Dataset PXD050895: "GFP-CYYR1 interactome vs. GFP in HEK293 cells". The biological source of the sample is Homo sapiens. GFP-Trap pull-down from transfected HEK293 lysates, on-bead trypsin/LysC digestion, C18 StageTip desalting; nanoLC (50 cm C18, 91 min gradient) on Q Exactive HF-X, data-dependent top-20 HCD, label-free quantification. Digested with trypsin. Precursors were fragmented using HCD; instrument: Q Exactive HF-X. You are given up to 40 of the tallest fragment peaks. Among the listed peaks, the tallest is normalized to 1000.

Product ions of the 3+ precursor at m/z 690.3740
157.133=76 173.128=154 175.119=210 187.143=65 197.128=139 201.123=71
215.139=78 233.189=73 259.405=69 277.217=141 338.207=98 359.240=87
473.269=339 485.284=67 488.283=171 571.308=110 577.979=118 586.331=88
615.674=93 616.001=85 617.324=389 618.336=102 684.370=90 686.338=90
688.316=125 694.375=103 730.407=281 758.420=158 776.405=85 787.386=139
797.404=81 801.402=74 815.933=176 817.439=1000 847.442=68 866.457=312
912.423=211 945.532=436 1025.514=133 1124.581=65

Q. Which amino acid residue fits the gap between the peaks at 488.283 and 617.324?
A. The residue matching the gap of 129.041 is glutamate (E), residue mass 129.043.

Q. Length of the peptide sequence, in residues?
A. 18 residues long.

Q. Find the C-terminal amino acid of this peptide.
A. R, arginine.

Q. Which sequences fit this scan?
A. [Gln->pyro-Glu]-QIITDKDDLVKSIEELAR
Estimated probability: 99%
Not ruled out: none

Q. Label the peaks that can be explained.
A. 817.44 = y7, 945.53 = y8, 617.32 = y5, 473.27 = y8++, 866.46 = y15++, 730.41 = y6, 912.42 = b8, 175.12 = y1, 815.93 = y14++, 488.28 = y4, 758.42 = y13++, 173.13 = internal SI-CO, 197.13 = a2, 1025.51 = b9, 694.38 = y12++, 338.21 = b3, 684.37 = precursor-H2O+++, 359.24 = y3, 797.40 = b7, 215.14 = internal IT, 201.12 = internal SI, 187.14 = internal IT-CO, 1124.58 = b10

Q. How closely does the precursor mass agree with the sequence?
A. Calculation gives m/z 690.3757, hence an error of -2.4 ppm.